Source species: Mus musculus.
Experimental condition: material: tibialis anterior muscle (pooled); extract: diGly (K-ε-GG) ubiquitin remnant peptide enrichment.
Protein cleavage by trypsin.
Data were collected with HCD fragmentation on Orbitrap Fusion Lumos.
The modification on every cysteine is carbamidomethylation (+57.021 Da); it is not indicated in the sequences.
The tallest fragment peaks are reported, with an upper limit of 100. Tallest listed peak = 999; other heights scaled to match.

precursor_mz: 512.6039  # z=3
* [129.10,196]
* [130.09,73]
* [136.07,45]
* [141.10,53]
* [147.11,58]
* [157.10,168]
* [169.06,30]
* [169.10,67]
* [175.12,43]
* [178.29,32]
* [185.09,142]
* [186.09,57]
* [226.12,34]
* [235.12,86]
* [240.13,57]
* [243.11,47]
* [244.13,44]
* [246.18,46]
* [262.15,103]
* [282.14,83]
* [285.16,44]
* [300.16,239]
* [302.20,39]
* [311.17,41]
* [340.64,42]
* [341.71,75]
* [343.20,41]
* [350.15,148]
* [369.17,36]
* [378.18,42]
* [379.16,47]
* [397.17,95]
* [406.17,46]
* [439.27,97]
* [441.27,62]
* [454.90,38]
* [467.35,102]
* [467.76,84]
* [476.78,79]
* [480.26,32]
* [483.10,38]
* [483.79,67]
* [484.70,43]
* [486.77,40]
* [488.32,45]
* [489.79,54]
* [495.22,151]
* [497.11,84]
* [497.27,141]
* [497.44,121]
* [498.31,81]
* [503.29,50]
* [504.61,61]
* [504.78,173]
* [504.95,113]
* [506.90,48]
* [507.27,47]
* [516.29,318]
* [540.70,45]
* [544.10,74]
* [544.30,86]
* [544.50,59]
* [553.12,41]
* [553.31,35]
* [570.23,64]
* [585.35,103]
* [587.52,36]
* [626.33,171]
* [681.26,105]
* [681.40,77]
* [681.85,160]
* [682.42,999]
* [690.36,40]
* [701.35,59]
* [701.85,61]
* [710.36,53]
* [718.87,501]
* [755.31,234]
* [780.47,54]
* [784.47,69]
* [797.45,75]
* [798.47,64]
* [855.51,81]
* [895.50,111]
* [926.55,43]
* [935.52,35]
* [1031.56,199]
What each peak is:
y5: 682.42
y12^2: 718.87
y8^2: 516.29
y8: 1031.56
a2: 129.10
y10^2: 626.33
b2: 157.10
y11-17^2: 681.85
internal PHD: 350.15
internal PK[GG]V: 439.27
internal PH: 235.12
y7^2: 467.76
y5^2: 341.71
y6: 797.45
y1-17: 130.09
y1: 147.11
internal GQ: 186.09
y12-17^2: 710.36
y8-18^2: 507.27
internal GQG: 243.11
internal GQGY: 406.17
y2: 246.18
imm(Y): 136.07
y3: 488.32
b3: 285.16
y11^2: 690.36
Best match: VGQGYPHDPPK[GG]VK
Confidence in the match: very high
Not ruled out: none
Elemental formula: C69H106N20O20
Calculated mass: 1534.7892 Da
Explained intensity: 47%
Bond coverage: 10 of 12
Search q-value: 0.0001
Organism: Mus musculus